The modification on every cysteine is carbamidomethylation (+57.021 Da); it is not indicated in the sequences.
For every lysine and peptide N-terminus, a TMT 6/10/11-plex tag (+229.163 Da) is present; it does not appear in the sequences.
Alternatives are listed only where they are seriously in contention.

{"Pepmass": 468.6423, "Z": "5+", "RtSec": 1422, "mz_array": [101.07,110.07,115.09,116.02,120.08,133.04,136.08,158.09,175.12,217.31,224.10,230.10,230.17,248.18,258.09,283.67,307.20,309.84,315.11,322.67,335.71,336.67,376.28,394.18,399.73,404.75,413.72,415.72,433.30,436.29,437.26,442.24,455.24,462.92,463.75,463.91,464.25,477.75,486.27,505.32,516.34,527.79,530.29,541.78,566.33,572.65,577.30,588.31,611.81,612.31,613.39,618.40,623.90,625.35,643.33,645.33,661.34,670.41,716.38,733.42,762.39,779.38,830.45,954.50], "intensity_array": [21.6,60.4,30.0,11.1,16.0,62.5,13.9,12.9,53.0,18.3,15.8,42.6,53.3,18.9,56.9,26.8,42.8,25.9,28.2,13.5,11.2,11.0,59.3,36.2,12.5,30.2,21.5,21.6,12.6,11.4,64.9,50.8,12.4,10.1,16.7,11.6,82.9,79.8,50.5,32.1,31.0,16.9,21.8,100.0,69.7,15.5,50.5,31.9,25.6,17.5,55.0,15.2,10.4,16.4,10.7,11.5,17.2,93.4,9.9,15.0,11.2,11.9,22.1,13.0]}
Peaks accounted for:
  376.28 y1
  516.34 y3
  613.39 y4
  307.20 y4^2
  670.41 y5
  335.71 y5^2
  830.45 y6
  415.72 y6^2
  464.25 y7^2
  566.33 b3
  283.67 b3^2
  413.72 b5^2
  442.24 b6^2
  954.50 b7
  477.75 b7^2
  541.78 b8^2
  577.30 b9^2
  230.10 PC-CO internal
  258.09 PC internal
  315.11 PCG internal
  101.07 imm Q
  110.07 imm H
  133.04 imm C(cam)
  136.08 imm Y
  230.17 intact tag
Likeliest peptide: AHQPYGAQACVPCGPGT[-18.0106]K
How sure: 0.85
Chemical formula: C96[13C]8H161N27[15N]2O28S2
Theoretical neutral mass: 2338.1716 Da
Backbone bonds with an ion: 12 of 17
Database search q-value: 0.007
Taxon: Rattus norvegicus
Measured neutral mass: 2338.175 Da
Order not shown by the fragments: A1-Q3, P4-Y5, C10-V11, G16-T17

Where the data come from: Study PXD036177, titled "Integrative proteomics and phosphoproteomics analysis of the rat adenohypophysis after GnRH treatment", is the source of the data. The material is from Rattus norvegicus. Enzyme used for proteolysis: trypsin. Instrument: Q Exactive HF; fragmentation: HCD.